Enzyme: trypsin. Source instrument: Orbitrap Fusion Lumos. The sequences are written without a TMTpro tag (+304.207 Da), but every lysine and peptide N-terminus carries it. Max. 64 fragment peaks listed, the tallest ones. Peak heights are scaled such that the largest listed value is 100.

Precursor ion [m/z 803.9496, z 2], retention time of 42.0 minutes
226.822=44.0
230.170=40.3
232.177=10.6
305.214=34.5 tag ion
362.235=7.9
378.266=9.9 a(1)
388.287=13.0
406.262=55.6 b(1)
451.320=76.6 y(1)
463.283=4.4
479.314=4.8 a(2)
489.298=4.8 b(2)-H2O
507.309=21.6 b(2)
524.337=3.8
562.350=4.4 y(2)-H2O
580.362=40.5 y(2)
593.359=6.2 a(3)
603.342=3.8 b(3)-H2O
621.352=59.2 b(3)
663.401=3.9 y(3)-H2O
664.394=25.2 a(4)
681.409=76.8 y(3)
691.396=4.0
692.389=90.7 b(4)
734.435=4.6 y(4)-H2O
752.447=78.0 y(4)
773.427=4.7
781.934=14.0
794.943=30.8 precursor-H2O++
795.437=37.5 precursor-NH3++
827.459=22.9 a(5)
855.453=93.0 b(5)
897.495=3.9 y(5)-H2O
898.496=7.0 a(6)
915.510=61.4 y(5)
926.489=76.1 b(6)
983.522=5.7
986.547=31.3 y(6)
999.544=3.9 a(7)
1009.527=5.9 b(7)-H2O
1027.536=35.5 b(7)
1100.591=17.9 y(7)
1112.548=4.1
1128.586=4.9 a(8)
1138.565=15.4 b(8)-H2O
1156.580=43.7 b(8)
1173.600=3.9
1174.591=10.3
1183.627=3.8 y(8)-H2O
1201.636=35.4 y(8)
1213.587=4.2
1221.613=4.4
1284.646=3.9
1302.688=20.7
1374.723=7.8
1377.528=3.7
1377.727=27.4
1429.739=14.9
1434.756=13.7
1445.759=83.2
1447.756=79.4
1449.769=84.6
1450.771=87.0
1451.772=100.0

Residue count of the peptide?
9 residues in total.

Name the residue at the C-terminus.
It is lysine (K).

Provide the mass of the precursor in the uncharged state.
1605.885 Da = 2 × (m/z − 1.00728).

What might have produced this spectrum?
TTNAYATEK - 99%

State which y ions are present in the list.
y1, y2, y3, y4, y5, y6, y7 and y8.

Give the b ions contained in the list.
b1, b2, b3, b4, b5, b6, b7 and b8.

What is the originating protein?
DNA gyrase subunit B (gyrB, Q6MRR8), residues 296 to 304.